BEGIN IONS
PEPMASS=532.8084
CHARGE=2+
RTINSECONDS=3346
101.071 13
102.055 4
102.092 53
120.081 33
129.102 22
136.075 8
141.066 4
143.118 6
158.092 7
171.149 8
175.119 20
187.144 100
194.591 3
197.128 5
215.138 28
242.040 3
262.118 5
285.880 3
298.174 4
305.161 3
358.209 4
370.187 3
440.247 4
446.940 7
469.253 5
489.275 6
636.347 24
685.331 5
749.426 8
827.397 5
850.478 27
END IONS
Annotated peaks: {"immonium F": 120.08, "y1-NH3": 158.09, "y1": 175.12, "a2": 187.14, "b2-H2O": 197.13, "b2": 215.14, "int(FN)": 262.12, "b3-H2O": 298.17, "y3-NH3": 358.21, "y4": 489.28, "y5": 636.35, "y6": 749.43, "y7": 850.48}
What it could be: {"TLTLFNVTR": "99%"}
Molecular formula: C48H81N13O14 | Calculated monoisotopic mass: 1063.6026 Da | Error: -0.3 ppm | Matched intensity: 63% | Bonds covered: 5 of 8 | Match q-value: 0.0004 | Residues whose order the peaks leave open: T1-L2, N6-T8

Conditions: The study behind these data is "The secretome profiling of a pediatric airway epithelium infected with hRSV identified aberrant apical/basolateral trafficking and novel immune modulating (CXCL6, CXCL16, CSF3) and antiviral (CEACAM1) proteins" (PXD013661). The sample analysed here came from Homo sapiens. Secretome of well-differentiated pediatric bronchial epithelial cultures was profiled after hRSV infection or mock infection. Apical and basolateral secretions were collected at 96 hours post-infection from cultures of three donors and compared by label-free proteomics. Sample details: material: well-differentiated pediatric bronchial epithelial cell culture secretome; time: 96 hours post-infection. The protease used was trypsin. How were the spectra acquired? On Q Exactive, using HCD.